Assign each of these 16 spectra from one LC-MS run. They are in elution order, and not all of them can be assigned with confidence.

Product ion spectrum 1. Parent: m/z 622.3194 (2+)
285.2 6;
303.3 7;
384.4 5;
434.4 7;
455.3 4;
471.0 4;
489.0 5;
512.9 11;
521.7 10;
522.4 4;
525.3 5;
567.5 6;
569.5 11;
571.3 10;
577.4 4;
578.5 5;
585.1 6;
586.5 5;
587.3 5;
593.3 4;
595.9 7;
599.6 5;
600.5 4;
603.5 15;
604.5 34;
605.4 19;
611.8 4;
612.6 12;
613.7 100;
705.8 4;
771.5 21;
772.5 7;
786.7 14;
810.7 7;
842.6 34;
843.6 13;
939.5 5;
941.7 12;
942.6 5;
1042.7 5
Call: SNTVASLHTE(+57.02)K (likely); else SNTVASLH(+57.02)TEK (unlikely)
The fragments leave the site open.
Observed mass: 1242.624 Da
Explained peaks for the leading candidate:
b3-H2O	285.2
b3	303.3
b4-H2O	384.4
y3	434.4
b5-H2O	455.3
y9-H2O++	512.9
y4	571.3
precursor-H2O++	613.7
y6	771.5
y6 13C	772.5
y7	842.6
y7 13C	843.6
y8	941.7
y8 13C	942.6
y9	1042.7

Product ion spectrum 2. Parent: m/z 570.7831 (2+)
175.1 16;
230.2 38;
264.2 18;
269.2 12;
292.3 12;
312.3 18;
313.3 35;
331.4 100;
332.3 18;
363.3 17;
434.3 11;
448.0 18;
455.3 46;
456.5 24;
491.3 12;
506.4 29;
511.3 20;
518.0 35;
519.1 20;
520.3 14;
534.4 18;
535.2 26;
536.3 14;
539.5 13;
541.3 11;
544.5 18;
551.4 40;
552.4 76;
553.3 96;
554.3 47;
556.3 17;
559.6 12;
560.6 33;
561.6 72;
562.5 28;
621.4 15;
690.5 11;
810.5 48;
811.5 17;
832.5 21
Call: (+57.02)-AYAAGFGDRR (likely)
Observed mass: 1139.552 Da
Explained peaks:
y1	175.1
a2	264.2
b2	292.3
y2-H2O	313.3
y2	331.4
b3	363.3
b4	434.3
b5	491.3
precursor-H2O++	561.6
b8	810.5
b8 13C	811.5
y8-NH3	832.5

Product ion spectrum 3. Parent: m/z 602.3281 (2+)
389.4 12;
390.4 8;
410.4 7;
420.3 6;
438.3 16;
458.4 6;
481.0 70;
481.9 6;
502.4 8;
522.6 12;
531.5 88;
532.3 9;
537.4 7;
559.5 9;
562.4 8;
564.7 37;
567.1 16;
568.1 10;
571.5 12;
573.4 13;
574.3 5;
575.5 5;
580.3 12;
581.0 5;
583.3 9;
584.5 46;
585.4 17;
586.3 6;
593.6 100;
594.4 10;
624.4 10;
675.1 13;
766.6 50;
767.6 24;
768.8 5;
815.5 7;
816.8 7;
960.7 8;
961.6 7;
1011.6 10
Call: AATH(+57.02)YTITIR (probable)
Calculated monoisotopic mass: 1202.6408 Da | Explained intensity: 64% | Observed mass: 1202.642 Da
Explained peaks:
y3	389.4
a4	410.4
b4-H2O	420.3
b4	438.3
y7++	481.0
y4	502.4
y8-H2O++	522.6
y8++	531.5
y9++	567.1
a5	573.4
b5-H2O	583.3
precursor-H2O++	593.6
y6	766.6
y6 13C	767.6
b7	815.5
y7	960.7
b9-H2O	1011.6

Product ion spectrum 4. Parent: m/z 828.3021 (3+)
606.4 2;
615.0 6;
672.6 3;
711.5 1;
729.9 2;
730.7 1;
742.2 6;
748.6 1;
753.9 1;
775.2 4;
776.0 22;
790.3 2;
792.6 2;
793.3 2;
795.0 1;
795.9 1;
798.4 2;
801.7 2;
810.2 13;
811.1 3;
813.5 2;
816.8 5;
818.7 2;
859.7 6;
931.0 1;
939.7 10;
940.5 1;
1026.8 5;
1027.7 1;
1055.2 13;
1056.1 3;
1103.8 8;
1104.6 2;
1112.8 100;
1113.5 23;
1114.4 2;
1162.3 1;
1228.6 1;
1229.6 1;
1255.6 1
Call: unidentified
Observed mass: 2481.884 Da

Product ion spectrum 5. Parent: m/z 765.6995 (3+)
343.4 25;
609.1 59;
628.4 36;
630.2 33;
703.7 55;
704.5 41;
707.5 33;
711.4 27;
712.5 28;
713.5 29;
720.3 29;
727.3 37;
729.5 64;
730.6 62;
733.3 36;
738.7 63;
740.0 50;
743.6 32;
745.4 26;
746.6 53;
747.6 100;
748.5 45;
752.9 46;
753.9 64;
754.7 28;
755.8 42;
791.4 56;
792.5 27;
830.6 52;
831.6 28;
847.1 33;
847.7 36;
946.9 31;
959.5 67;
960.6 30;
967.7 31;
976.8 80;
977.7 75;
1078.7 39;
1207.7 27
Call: (+27.99)-RGDM(+15.99)SSNPAKETFTTGLDAPR (likely); else (+27.99)-RGDMSSNP(+15.99)AKETFTTGLDAPR (unlikely)
The fragments leave the site open.
Observed mass: 2294.077 Da
Explained peaks for the leading candidate:
y3	343.4
y6	628.4
y7-NH3	712.5
y7	729.5
b13++	733.3
y8	830.6
y8 13C	831.6
y10	1078.7
y11	1207.7

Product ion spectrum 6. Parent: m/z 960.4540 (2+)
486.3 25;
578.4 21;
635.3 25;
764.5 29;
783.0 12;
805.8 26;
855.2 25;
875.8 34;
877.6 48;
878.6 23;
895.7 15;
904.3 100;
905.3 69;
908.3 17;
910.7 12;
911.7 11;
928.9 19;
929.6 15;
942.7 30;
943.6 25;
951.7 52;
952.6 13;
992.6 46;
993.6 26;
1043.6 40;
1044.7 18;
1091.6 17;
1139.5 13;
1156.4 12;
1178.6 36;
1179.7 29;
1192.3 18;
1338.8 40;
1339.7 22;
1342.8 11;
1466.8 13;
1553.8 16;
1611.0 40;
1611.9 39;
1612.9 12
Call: LPVGSQC(+57.02)SVDLE(+57.02)SASGEK (likely); else LPVGSQC(+57.02)SVDLESASGE(+57.02)K (unlikely)
The fragments leave the site open.
Observed mass: 1918.893 Da
Explained peaks for the leading candidate:
y6	578.4
y7	764.5
y8	877.6
y8 13C	878.6
y17++	904.3
b9-H2O	910.7
precursor-H2O++	951.7
y9	992.6
y9 13C	993.6
b10	1043.6
b10 13C	1044.7
y10	1091.6
y11	1178.6
y11 13C	1179.7
y12	1338.8
y12 13C	1339.7
b12	1342.8
y13	1466.8
y14	1553.8
y15	1611.0
y15 13C	1611.9

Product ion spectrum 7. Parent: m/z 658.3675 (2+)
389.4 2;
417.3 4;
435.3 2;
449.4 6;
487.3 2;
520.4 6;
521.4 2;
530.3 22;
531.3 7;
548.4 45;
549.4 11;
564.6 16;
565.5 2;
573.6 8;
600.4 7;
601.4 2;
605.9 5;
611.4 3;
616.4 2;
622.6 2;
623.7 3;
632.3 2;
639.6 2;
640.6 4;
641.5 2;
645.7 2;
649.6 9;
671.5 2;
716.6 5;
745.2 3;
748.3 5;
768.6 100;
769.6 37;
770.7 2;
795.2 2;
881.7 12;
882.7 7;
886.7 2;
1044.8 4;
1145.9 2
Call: VATYLPAPE(+57.02)GLK (likely)
Observed mass: 1314.720 Da
Explained peaks:
b4-H2O	417.3
b4	435.3
a5	520.4
b5-H2O	530.3
b5-H2O 13C	531.3
b5	548.4
b5 13C	549.4
y10-H2O++	564.6
y10++	573.6
y5	600.4
y5 13C	601.4
b6	645.7
precursor-H2O++	649.6
b7	716.6
y7	768.6
y7 13C	769.6
y8	881.7
y8 13C	882.7
y9	1044.8

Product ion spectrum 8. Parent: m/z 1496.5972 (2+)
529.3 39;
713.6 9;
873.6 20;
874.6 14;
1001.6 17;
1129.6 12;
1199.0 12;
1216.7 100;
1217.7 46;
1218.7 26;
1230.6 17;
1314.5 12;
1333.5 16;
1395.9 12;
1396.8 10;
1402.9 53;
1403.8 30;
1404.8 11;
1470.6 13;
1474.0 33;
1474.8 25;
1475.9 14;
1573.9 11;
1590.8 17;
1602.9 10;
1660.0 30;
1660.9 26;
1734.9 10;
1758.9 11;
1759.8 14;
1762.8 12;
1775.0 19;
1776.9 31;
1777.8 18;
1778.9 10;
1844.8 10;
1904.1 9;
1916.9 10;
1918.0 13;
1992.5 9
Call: TTYTEC(+57.02)C(+57.02)C(+71.04)QDGEAWSQQC(+57.02)ALC(+57.02)PPR (likely)
Observed mass: 2991.180 Da
Explained peaks:
y4	529.3
y6	713.6
y7	873.6
y7 13C	874.6
y8	1001.6
y9	1129.6
y10	1216.7
y10 13C	1217.7
y21++	1314.5
b10	1333.5
y22++	1395.9
y11	1402.9
y11 13C	1403.8
y12	1474.0
y12 13C	1474.8
b13	1590.8
y13	1602.9
y14	1660.0
y14 13C	1660.9
b14-H2O	1758.9
b14-NH3	1759.8
y15	1775.0
b14	1776.9
b14 13C	1777.8

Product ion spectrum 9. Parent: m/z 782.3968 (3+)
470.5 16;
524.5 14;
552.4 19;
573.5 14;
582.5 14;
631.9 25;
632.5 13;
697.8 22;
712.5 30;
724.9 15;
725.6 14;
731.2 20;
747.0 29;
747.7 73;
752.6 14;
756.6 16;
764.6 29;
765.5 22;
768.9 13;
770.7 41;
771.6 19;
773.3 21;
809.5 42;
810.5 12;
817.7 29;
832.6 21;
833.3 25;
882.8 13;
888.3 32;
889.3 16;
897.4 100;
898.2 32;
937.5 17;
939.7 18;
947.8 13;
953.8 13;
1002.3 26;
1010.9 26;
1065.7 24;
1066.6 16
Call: SPVISIDPPSSTVQQGQD(+57.02)ASFK (unlikely)
Observed mass: 2344.169 Da
Explained peaks:
b12-H2O++	582.5
b13-H2O++	631.9
b7	712.5
y6	752.6
y14++ or b15++	768.9
y7 or b8	809.5
y15++	817.7
y8	937.5
b18++	947.8
y9	1065.7
y9 13C	1066.6

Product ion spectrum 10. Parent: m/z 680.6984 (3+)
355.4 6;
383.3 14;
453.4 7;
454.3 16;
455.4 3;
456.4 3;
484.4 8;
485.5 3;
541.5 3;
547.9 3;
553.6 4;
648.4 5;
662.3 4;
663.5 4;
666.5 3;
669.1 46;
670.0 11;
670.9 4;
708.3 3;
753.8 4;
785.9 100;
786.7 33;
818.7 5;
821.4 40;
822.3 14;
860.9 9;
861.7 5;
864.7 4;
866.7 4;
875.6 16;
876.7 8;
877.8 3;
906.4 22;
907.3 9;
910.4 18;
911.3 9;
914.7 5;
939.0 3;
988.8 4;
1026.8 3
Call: QTGLAPGQEYEISLH(+57.02)IVK (likely)
Observed mass: 2039.073 Da
Explained peaks:
b4-NH3	383.3
b5-NH3	454.3
b5-NH3 13C	455.4
y5-H2O	648.4
y5	666.5
y11++	708.3
y13++	785.9
y14++	821.4
y16++	906.4

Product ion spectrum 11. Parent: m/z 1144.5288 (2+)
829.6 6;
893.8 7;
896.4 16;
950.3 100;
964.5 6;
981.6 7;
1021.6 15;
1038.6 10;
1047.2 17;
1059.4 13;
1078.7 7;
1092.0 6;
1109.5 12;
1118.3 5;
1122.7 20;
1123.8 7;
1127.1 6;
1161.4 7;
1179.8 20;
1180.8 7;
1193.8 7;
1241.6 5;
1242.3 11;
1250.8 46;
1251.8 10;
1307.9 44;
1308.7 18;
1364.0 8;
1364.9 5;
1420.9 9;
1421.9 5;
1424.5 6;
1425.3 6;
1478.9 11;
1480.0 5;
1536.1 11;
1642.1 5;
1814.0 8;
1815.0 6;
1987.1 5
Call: unassigned
Observed mass: 2287.043 Da

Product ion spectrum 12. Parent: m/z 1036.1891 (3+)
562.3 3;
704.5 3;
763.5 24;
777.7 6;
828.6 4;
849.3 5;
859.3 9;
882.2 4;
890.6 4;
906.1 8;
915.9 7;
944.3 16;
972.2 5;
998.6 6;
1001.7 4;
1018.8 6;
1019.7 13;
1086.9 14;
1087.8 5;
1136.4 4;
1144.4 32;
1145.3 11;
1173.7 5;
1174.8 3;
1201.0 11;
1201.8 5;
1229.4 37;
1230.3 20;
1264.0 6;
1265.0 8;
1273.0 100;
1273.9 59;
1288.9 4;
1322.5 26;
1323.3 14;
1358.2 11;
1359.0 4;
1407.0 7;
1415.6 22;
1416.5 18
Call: IYDAVSGIDTQIIYHKDESENLLN(+0.98)QAR (unlikely); else IYDAVSGIDTQIIYHKDESEN(+0.98)LLNQAR (unlikely); else IYDAVSGIDTQ(+0.98)IIYHKDESENLLNQAR (unlikely); else IYDAVSGIDTQIIYHKDESENLLNQ(+0.98)AR (unlikely)
The fragments leave the site open.
Observed mass: 3105.545 Da
Explained peaks for the leading candidate:
b5	562.3
y19+++	763.5
y22+++	849.3
y14++	859.3
y23+++	882.2
y24+++ or b24-H2O+++	906.1
y15++	915.9
y25+++	944.3
y26+++	998.6
y18++	1086.9
y19++	1144.4
y20++	1201.0
y21++	1229.4
y22++	1273.0
y23++	1322.5
y24++ or b24-H2O++	1358.2
y25++	1415.6

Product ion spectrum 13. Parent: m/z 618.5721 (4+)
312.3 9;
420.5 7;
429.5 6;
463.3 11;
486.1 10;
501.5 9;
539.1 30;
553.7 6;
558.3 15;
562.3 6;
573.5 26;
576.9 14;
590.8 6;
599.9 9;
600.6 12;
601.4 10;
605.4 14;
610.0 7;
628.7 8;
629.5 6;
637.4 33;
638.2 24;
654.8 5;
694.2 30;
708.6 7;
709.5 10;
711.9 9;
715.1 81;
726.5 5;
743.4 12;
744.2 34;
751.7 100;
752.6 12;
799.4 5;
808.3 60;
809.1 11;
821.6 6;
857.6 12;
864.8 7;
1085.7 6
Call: EISPDTTLLDLQNND(+57.02)ISELRK (unlikely); else EISPDTTLLDLQNNDISE(+57.02)LRK (unlikely)
The fragments leave the site open.
Observed mass: 2470.259 Da
Explained peaks for the leading candidate:
b3-H2O	312.3
y11+++	463.3
y12+++	501.5
y13+++	539.1
y9++	573.5
y14+++	576.9
b11-H2O++	590.8
b11++	599.9
y10++	637.4
b12-H2O++	654.8
y11++	694.2
b13-H2O++	711.9
y18+++	715.1
b7-H2O	726.5
b7	744.2
y12++	751.7
y13++	808.3
b8	857.6
y14++	864.8
b10	1085.7

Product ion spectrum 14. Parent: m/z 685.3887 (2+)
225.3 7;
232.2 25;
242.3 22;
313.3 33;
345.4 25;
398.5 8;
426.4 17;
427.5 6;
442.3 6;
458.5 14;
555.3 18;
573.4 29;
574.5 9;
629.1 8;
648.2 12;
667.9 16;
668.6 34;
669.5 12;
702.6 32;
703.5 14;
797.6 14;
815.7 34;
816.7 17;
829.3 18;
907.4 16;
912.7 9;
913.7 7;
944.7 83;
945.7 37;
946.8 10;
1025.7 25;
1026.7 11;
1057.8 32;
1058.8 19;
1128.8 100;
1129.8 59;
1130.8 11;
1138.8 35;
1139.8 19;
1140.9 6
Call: unknown
Observed mass: 1368.763 Da

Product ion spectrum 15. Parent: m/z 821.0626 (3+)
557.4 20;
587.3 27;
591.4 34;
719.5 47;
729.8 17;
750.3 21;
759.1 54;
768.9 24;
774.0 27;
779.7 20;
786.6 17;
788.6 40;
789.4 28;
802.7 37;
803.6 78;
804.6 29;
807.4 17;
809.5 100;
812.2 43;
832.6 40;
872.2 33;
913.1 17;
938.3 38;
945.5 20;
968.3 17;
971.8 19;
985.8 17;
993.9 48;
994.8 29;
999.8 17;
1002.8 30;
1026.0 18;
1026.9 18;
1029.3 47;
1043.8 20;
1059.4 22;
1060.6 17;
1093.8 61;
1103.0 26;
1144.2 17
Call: DAASLESQLQDTQELLQE(+57.02)ETR (possible); else DAASLESQLQDTQELLQEE(+57.02)TR (unlikely)
The fragments leave the site open.
Observed mass: 2460.166 Da
Explained peaks for the leading candidate:
b6	587.3
y4	591.4
y5	719.5
b14-H2O++	750.3
b14++	759.1
y12++	774.0
y6	832.6
b16++	872.2
y15++	938.3
y7	945.5
y16++	1002.8
b18++	1029.3
b10	1043.8
y17++	1059.4
b19++	1093.8
y18++	1103.0
b20++	1144.2

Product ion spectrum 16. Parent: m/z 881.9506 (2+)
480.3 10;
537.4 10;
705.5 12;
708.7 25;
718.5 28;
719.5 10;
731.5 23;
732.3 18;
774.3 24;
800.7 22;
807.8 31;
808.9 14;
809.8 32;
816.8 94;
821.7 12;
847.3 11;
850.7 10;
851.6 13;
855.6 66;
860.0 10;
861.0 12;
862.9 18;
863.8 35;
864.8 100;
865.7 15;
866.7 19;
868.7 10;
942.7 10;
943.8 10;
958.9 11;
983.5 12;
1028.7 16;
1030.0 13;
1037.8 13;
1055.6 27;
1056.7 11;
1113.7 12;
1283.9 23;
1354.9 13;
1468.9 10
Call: TNPTGTQELLDIANYL (likely)
Observed mass: 1761.887 Da
Explained peaks:
y4	480.3
y6	708.7
y7	821.7
b9	942.7
b10-H2O	1037.8
b10	1055.6
b10 13C	1056.7
b12	1283.9
b13	1354.9
b14	1468.9

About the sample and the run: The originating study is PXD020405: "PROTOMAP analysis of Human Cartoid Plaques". The sample analysed here came from Homo sapiens. Conditions of this sample: material: carotid atherosclerotic plaque tissue; clinical group: carotid atherosclerosis; method: SDS-PAGE in-gel tryptic digest, label-free LC-MS/MS; fraction: gel band 1. Digested with trypsin. Fragmentation mode: CID. Fragment masses are of low resolution, good to about 0.5 m/z.